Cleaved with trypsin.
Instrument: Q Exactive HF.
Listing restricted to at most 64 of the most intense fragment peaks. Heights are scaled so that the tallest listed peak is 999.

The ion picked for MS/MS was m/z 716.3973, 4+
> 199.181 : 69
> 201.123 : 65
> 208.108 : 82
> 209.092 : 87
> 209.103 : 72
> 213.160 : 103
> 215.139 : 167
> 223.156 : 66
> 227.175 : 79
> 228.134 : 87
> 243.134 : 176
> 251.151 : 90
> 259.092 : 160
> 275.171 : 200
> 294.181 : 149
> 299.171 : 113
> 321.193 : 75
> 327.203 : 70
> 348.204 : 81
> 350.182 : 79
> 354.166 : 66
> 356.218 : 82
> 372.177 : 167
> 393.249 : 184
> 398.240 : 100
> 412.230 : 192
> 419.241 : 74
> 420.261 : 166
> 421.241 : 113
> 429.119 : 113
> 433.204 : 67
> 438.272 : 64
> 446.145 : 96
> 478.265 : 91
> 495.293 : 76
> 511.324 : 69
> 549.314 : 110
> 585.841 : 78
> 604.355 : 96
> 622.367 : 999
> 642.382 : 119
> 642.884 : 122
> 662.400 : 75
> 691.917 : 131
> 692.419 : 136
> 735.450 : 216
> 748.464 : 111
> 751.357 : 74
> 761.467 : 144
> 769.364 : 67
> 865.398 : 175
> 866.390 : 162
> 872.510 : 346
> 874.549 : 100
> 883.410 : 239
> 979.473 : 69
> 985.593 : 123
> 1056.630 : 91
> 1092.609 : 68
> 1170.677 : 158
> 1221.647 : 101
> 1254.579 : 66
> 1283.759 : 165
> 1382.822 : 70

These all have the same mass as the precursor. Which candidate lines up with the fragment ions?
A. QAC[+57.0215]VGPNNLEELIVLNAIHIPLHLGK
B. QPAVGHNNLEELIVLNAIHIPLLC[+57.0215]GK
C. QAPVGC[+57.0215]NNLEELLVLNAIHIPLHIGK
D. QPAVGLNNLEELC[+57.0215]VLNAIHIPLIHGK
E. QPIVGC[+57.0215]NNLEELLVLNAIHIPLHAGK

E; QPIVGC[+57.0215]NNLEELLVLNAIHIPLHAGK. Matching b and y ions: 0 for A, 0 for B, 0 for C, 0 for D and 19 for E.

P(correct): 99%
Fragment ions: 622.367: y(6), 872.510: y(8), 883.410: b(8), 735.450: y(7), 275.171: y(3), 412.230: y(4), 243.134: LE internal, 865.398: b(8)-H2O, 215.139: LE-CO internal, 372.177: LEE internal, 420.261: b(4)-H2O, 1283.759: y(12), 866.390: b(8)-NH3, 259.092: EE internal, 1170.677: y(11), 692.419: y(13)^2 iso1, 691.917: y(13)^2, 985.593: y(9), 642.884: y(12)^2 iso1, 642.382: y(12)^2, 421.241: b(4)-NH3, 299.171: LNA internal, 748.464: y(14)^2, 213.160: IV internal, 398.240: VLNA internal, 446.145: GC[+57.0215]NN internal, 1056.630: y(10), 478.265: b(5)-NH3, 251.151: IH internal, 209.092: b(2)-NH3, 228.134: NL internal, 356.218: ELL internal, 208.108: b(2)-H2O, 348.204: HIP internal, 227.175: LL internal, 585.841: y(11)^2, 495.293: b(5), 321.193: b(3)-H2O, 419.241: PLHA internal, 751.357: b(7)-H2O, 209.103: HA internal, 1382.822: y(13), 327.203: VLN internal, 199.181: LL-CO internal, 979.473: b(9)-NH3, 769.364: b(7), 223.156: IH-CO internal, 354.166: LEE-H2O internal, 1254.579: b(11), 438.272: b(4)